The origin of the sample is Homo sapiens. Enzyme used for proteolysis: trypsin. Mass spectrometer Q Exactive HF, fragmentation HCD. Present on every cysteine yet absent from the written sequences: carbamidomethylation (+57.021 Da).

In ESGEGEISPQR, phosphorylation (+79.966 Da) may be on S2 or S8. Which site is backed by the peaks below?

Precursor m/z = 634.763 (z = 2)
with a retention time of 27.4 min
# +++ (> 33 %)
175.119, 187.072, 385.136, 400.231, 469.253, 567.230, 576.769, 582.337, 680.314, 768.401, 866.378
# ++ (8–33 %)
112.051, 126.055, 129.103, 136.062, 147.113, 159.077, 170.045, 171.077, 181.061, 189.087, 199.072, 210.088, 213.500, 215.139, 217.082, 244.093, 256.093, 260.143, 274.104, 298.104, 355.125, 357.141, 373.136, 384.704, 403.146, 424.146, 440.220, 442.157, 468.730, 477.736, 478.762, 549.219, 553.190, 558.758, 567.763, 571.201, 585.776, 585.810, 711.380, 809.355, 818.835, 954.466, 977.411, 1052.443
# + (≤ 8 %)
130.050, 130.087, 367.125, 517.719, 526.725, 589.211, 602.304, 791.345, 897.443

Localization to S8 is in line with y4 at 567.230, y5 at 680.314 and y7 at 866.378; localization to S2 is not. The modification is located at S8, i.e. ESGEGEIS(ph)PQR.

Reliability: confident, 99%
Peak assignments: 582.337 is y5-H3PO4, 768.401 is y7-H3PO4, 187.072 is GE internal, 866.378 is y7, 400.231 is y3, 567.230 is y4, 175.119 is y1, 680.314 is y5, 469.253 is y4-H3PO4, 385.136 is b4-H2O, 244.093 is GEG internal, 954.466 is y9-H3PO4, 199.072 is b2-H2O, 571.201 is b6-H2O, 442.157 is b5-H2O, 1052.443 is y9, 274.104 is b3, 189.087 is a2, 217.082 is b2, 711.380 is y6-H3PO4, 549.219 is y4-H2O, 256.093 is b3-H2O, 477.736 is y9-H3PO4 2+, 384.704 is y7-H3PO4 2+, 809.355 is y6, 977.411 is y8-H2O, 585.776 is precursor-H3PO4 2+, 403.146 is b4, 373.136 is GEGE internal, 159.077 is GE-CO internal, 589.211 is b6, 526.725 is y9 2+, 517.719 is y9-H2O 2+, 897.443 is y8-H3PO4, 791.345 is y6-H2O